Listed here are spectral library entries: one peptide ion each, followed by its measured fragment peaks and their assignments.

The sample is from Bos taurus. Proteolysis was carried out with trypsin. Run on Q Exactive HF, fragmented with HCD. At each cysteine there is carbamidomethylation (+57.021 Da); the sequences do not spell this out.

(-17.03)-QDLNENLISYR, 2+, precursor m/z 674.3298
(147.1126, 117),
(173.1289, 175),
(175.1189, 181) (y1),
(197.1273, 86),
(201.1232, 106),
(216.3128, 1000),
(226.8581, 72),
(301.0594, 71),
(304.1200, 355),
(308.3215, 71),
(338.1792, 79) (y2),
(396.2240, 92),
(425.2151, 298) (y3),
(538.3001, 128) (y4),
(543.8568, 79),
(583.2332, 100) (b5),
(628.1785, 76),
(651.3860, 84) (y5),
(765.4243, 86) (y6),
(849.4326, 91),
(876.4410, 75) (y7-H2O),
(1136.2277, 85)
Certainty: 0.99

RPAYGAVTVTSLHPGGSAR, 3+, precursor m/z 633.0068
(141.1022, 58),
(144.7924, 28),
(147.1125, 33),
(157.1085, 44) (y1-H2O),
(175.1189, 95) (y1),
(199.1802, 34),
(207.1126, 115) (internal-AY-CO),
(216.8098, 244),
(235.1084, 57) (internal-AY),
(251.1506, 31) (internal-LH),
(304.1201, 105),
(332.1712, 33) (y7-H2O 2+),
(341.1769, 29) (y7 2+),
(377.7230, 26),
(402.2450, 26),
(408.7242, 38) (b8 2+),
(447.2315, 76) (y5),
(449.2503, 45) (b9-H2O 2+),
(491.7458, 25),
(499.7694, 43) (b10-H2O 2+),
(531.2919, 38),
(543.2962, 30) (b11-H2O 2+),
(544.2843, 1000) (y6),
(616.3218, 66) (b6),
(644.3690, 64),
(677.3665, 37) (b13 2+),
(681.3420, 288) (y7),
(715.3890, 63) (b7),
(773.4197, 38),
(794.4147, 57) (y8),
(798.4348, 77) (b8-H2O),
(816.4305, 81) (b8),
(881.4570, 73) (y9),
(902.4424, 42),
(915.4968, 44) (b9),
(982.4962, 94) (y10),
(983.4876, 32),
(1031.4912, 61),
(1085.5632, 61) (b11-H2O),
(1103.5635, 45) (b11),
(1104.5833, 30),
(1188.6809, 99),
(1216.6713, 205) (b12),
(1922.1663, 30)
Certainty: 0.99

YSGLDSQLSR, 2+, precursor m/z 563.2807
(141.0641, 97),
(143.1181, 119) (internal-GL-CO),
(147.1132, 143),
(169.0983, 85),
(171.1128, 142) (internal-GL),
(173.6647, 97),
(175.1184, 473) (y1),
(178.0858, 246),
(181.0967, 337),
(183.1132, 169) (internal-LS-H2O),
(187.1426, 103),
(199.1064, 115),
(199.1801, 184),
(199.9672, 93),
(201.1233, 273) (internal-LS),
(204.1345, 95),
(216.0978, 109) (internal-SQ),
(216.3535, 127),
(216.4042, 184),
(216.9568, 496),
(216.9809, 282),
(223.1078, 811) (a2),
(226.1553, 119),
(227.1026, 256),
(228.1344, 130),
(229.1183, 245) (internal-LD),
(233.0907, 196) (b2-H2O),
(240.1386, 96),
(251.1029, 398) (b2),
(262.1496, 118) (y2),
(272.1737, 107),
(290.1137, 453) (b3-H2O),
(304.1289, 302),
(308.1235, 234) (b3),
(345.1584, 108),
(361.2224, 94),
(373.1653, 99),
(375.2354, 136) (y3),
(389.1467, 93),
(393.2123, 199),
(458.2760, 406),
(555.3235, 605),
(590.3243, 545) (y5),
(626.3611, 242),
(627.3735, 107),
(705.3526, 914) (y6),
(718.3681, 231),
(733.3686, 100),
(818.4294, 203) (y7),
(834.3776, 110),
(852.4634, 146),
(855.4211, 218),
(875.4585, 1000) (y8),
(897.4283, 94),
(944.4422, 97),
(962.4913, 627) (y9),
(1011.4703, 145)
Certainty: 0.99